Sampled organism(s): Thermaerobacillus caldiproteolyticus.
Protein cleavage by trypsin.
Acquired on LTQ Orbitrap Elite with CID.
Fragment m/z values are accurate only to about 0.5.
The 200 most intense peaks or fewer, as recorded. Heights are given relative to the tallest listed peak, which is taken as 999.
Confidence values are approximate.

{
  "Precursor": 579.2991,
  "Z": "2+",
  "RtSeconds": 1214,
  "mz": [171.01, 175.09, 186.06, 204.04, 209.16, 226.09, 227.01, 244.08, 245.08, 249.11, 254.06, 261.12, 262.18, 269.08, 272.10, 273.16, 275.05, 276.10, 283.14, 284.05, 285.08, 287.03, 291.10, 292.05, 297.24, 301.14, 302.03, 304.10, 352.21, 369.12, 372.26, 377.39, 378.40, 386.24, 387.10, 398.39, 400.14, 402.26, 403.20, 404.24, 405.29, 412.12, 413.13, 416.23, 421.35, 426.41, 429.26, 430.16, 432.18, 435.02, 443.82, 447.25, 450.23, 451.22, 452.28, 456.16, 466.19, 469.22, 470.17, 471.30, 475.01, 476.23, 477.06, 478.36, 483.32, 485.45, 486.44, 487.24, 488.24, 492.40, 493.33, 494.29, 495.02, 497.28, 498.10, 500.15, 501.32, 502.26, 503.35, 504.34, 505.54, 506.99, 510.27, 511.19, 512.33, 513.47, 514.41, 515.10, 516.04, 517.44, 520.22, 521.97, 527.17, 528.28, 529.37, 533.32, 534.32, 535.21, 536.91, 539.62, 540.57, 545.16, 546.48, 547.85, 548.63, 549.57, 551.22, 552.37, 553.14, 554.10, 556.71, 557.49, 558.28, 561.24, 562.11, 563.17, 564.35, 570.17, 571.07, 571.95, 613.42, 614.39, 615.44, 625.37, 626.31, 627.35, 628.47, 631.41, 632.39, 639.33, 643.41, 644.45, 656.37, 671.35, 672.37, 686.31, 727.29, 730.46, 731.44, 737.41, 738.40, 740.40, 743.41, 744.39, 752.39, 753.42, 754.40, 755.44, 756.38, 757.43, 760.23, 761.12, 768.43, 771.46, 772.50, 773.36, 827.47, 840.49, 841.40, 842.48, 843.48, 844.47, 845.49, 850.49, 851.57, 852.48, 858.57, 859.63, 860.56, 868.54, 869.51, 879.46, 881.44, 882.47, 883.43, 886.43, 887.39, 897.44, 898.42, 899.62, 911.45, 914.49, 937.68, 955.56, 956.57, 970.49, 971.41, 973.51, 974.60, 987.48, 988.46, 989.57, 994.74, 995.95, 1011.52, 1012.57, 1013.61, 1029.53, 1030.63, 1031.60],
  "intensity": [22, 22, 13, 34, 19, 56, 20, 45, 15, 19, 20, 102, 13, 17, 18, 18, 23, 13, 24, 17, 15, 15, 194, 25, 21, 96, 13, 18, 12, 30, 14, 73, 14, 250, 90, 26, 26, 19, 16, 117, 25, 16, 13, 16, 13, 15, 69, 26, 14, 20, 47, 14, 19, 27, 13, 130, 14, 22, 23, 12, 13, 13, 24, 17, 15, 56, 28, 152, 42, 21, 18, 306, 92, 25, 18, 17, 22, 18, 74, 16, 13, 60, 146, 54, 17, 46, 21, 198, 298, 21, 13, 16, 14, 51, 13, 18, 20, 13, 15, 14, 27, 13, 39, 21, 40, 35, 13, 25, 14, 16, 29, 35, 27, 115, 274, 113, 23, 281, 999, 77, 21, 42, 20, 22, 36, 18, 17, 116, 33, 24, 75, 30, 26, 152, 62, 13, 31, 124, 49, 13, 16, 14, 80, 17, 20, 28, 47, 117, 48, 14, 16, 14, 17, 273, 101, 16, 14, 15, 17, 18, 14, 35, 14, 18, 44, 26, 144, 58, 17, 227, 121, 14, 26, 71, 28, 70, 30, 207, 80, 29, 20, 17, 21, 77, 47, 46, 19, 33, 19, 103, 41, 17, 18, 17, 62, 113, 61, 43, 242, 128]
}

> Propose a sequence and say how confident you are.
GITDQRPENK
Conf.: almost certain

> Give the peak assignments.
261.12 y2, 369.12 b4-H2O, 386.24 y6++, 469.22 y4-H2O, 487.24 y4, 488.24 y4 M+1, 494.29 y8++, 497.28 b5-H2O, 515.10 b5, 570.17 prec-H2O++, 625.37 y5-H2O, 626.31 y5-NH3, 627.35 y5-NH3 M+1, 671.35 b6, 672.37 b6 M+1, 753.42 y6-H2O, 754.40 y6-NH3, 771.46 y6, 772.50 y6 M+1, 886.43 y7, 887.39 y7 M+1, 897.44 b8, 898.42 b8 M+1, 970.49 y8-NH3, 971.41 y8-NH3 M+1, 987.48 y8, 988.46 y8 M+1, 1011.52 b9